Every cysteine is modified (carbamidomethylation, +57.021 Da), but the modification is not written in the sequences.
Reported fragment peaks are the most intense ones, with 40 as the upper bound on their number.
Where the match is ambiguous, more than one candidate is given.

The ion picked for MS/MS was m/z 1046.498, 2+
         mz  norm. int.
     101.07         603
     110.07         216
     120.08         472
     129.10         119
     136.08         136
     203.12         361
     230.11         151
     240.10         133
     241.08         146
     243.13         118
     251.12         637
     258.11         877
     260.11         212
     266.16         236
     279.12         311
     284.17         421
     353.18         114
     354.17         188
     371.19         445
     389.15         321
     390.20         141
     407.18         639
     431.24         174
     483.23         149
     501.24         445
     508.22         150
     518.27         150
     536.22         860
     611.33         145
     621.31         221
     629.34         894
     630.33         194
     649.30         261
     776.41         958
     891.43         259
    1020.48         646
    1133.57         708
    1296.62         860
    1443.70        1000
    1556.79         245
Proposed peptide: FMQEIFYIEDFPTFHK, 99%
Elemental formula: C102H138N20O26S | Theoretical neutral mass: 2090.9812 Da | Bonds covered: 12 of 15 | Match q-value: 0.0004 | Source protein: Cilia- and flagella-associated protein 36 (Tb10.70.1130, Q38B23) | Organism: Trypanosoma brucei | Order taken from the database: F1-M2, P12-T13, H15-K16
Annotation: immonium Q 101.07; immonium H 110.07; immonium F 120.08; y1-H2O 129.10; immonium Y 136.08; QE-CO internal 230.11; QE-H2O internal 240.10; EI internal 243.13; a2 251.12; QE internal 258.11; MQ internal 260.11; y2-H2O 266.16; b2 279.12; y2 284.17; QEI-H2O internal 353.18; QEI internal 371.19; MQE internal 389.15; EIF internal 390.20; b3 407.18; y3 431.24; PTFH internal 483.23; a4 508.22; b4 536.22; y5-H2O 611.33; a5 621.31; y5 629.34; b5 649.30; y6 776.41; y7 891.43; y8 1020.48; y9 1133.57; y10 1296.62; y11 1443.70; y12 1556.79

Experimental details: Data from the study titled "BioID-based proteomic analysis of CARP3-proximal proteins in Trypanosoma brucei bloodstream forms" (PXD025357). Species of origin: Trypanosoma brucei. Sample details: material: cells; time: bloodstream form. Digested with trypsin. Acquired on Q Exactive. Fragment m/z values are singly charged equivalents where a charge could be assigned, and as recorded otherwise.